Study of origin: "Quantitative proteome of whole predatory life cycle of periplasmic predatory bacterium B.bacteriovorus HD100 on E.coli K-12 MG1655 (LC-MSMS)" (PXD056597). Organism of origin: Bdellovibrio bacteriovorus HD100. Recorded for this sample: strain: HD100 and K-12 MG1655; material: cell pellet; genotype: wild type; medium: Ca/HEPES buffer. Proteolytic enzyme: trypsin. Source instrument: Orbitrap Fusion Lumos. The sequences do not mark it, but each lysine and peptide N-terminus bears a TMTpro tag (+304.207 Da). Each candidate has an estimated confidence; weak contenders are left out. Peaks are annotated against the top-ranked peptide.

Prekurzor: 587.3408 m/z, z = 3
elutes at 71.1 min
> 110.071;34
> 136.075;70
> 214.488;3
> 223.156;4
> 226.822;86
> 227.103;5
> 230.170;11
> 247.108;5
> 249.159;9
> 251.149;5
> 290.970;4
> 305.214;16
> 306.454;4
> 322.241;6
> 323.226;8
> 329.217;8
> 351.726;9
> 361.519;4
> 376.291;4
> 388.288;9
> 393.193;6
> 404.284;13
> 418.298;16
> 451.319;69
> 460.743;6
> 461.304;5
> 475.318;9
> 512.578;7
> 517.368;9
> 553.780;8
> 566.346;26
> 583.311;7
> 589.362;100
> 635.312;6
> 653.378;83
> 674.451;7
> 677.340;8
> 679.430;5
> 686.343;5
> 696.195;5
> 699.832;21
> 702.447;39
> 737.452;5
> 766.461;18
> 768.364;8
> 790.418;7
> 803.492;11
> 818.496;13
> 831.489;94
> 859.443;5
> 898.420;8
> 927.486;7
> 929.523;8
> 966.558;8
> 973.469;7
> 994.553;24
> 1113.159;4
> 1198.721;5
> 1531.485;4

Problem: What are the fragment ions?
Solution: 451.319 is y1 +K | 566.346 is y2 +D | 653.378 is y3 +S | 766.461 is y4 +I | 929.523 is y5 +Y | 418.298 is b1 +I | 475.318 is b2 +G | 589.362 is b3 +N | 702.447 is b4 +I | 831.489 is b5 +E | 994.553 is b6 +Y | 674.451 is a4 | 803.492 is a5 | 966.558 is a6 | 136.075 is immonium Y | 305.214 is whole tag

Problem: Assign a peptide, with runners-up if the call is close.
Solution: IGNIEYISDK (high, 99%)

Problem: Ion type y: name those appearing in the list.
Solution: y1, y2, y3, y4 and y5.

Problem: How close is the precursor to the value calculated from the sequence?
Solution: The error is -0.4 ppm, given a calculated m/z of 587.3410.

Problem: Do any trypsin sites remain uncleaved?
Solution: None were missed.